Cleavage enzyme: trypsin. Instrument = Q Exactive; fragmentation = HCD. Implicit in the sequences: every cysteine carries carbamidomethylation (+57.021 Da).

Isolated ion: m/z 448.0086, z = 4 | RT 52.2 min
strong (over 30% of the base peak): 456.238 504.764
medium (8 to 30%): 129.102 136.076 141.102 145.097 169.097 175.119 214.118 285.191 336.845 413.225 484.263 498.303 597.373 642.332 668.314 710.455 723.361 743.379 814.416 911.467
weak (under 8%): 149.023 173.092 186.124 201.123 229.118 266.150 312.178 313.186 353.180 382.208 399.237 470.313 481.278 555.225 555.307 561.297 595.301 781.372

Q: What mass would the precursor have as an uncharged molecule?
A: The m/z less the proton mass (1.00728), all multiplied by 4, is 1788.005 Da.

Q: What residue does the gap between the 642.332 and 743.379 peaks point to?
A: The peaks are 101.047 apart, matching threonine (T) with residue mass 101.048.

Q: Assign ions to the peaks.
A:
175.119	y1 +R
312.178	y2 +H
413.225	y3 +T
484.263	y4 +A
642.332	y6 +SA
743.379	y7 +T
814.416	y8 +A
911.467	y9 +P
456.238	y9++
504.764	y10++ +P
336.845	y10+++
186.124	b2 +GK
285.191	b3 +V
399.237	b4 +N
498.303	b5 +V
597.373	b6 +V
710.455	b7 +L
169.097	b2-NH3
382.208	b4-NH3
481.278	b5-NH3
145.097	internal AT-CO
173.092	internal AT
214.118	internal VN
266.150	internal APP
313.186	internal VNV

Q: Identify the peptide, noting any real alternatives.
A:
#1 GKVNVVLAPPATSAATHR [99%]

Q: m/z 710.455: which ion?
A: The annotation at m/z 710.455 is b7, which stands for the first 7 residues (GKVNVVL), charge 1+.

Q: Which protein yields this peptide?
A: Alpha-mannosidase (NEMVEDRAFT_v1g244860, A7SFA1), residues 819 to 836.